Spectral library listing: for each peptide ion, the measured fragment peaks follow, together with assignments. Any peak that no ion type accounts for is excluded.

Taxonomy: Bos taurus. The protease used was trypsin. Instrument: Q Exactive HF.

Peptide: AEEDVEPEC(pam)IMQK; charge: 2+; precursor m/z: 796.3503
147.112 18 y1
173.092 25 a2
201.086 63 b2
330.127 19 b3
406.210 25 y3
445.155 24 b4
693.337 19 y5
919.435 100 y7
1030.470 24 y8-18
1048.482 43 y8
Confidence: 99%